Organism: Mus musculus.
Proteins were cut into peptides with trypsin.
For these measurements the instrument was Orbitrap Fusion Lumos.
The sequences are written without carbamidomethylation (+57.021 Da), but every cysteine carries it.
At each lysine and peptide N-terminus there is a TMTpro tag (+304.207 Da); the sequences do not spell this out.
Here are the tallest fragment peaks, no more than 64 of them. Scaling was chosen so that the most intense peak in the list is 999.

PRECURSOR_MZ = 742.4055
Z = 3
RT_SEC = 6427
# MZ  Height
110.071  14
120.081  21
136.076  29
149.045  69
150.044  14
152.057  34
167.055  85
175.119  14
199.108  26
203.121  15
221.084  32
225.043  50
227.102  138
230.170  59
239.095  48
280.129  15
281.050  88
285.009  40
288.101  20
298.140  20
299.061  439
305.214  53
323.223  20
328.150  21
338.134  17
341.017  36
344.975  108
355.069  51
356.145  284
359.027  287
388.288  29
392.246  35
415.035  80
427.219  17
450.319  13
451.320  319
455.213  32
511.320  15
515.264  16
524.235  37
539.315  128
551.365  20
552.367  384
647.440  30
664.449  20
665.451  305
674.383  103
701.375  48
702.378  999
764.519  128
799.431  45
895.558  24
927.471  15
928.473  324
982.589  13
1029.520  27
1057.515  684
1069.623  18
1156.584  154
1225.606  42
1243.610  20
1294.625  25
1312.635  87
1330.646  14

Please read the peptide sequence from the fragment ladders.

The precursor at m/z 742.4055 with charge 3+ has a neutral mass of 2224.195 Da.

From a start of water plus a proton (19.018), the y ions read from the C-terminal end:
y1 451.320: +432.302 = K(+304.21)
y2 552.367: +101.047 = T
y3 665.451: +113.084 = L/I
y4 764.519: +99.068 = V
y5 895.558: +131.039 = M
y6 982.589: +87.031 = S
y7 1069.623: +87.034 = S
Beyond the last y ion, up to the whole peptide (MH+): 1155.58 = an unresolved gap

Reading from the N-terminal end, the b series starts at a proton (1.007):
b1 392.246: +391.239 = S with the terminal +304.21
b2 539.315: +147.069 = F
b3 702.378: +163.063 = Y
b4 799.431: +97.053 = P
b5 928.473: +129.042 = E
b6 1057.515: +129.042 = E
b7 1156.584: +99.069 = V
b8 1243.610: +87.026 = S
b9 1330.646: +87.036 = S

This spectrum was matched to SFYPEEVSSMVLTK, which has a computed mass of 2224.195 Da. The steps do not tell L from I, so the letters chosen there are not shown by the ladders.

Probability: 0.99
Marked peaks:
120.081 → F immonium
136.076 → Y immonium
199.108 → int PE-CO
227.102 → int PE
305.214 → whole tag
338.134 → int PEE-H2O
356.145 → int PEE
392.246 → b1
451.320 → y1
455.213 → int PEEV
511.320 → a2
539.315 → b2
552.367 → y2
647.440 → y3-H2O
665.451 → y3
674.383 → a3
702.378 → b3
764.519 → y4
799.431 → b4
895.558 → y5
928.473 → b5
982.589 → y6
1029.520 → a6
1057.515 → b6
1069.623 → y7
1156.584 → b7
1225.606 → b8-H2O
1243.610 → b8
1312.635 → b9-H2O
1330.646 → b9